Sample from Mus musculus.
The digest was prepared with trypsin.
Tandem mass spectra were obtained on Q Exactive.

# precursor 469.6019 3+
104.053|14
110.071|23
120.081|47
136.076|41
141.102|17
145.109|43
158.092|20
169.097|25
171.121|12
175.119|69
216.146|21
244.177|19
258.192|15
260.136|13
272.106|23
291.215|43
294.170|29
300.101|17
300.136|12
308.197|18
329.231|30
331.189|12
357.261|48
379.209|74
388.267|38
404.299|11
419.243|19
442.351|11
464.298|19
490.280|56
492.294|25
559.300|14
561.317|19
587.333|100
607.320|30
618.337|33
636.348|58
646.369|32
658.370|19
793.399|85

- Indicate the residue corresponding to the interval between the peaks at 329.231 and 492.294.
  Here the gap is 163.063, a match for tyrosine (Y) with its residue mass of 163.063.

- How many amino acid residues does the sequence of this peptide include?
  The peptide has 12 residues.

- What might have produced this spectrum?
  1. [iTRAQ4plex]-ALYSGIAPAMLR, probability 99%

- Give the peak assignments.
  - M immonium, 104.053
- Y immonium, 136.076
- int(AP-CO), 141.102
- whole tag, 145.109
- y1-NH3, 158.092
- int(AP), 169.097
- y1, 175.119
- b1, 216.146
- y5(2+), 294.170
- int(PAM), 300.136
- b2, 329.231
- y3, 419.243
- a3, 464.298
- y4, 490.280
- b3, 492.294
- b4-H2O, 561.317
- y5, 587.333
- b5-H2O, 618.337
- b5, 636.348
- y6, 658.370

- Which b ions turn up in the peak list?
  b1, b2, b3 and b5.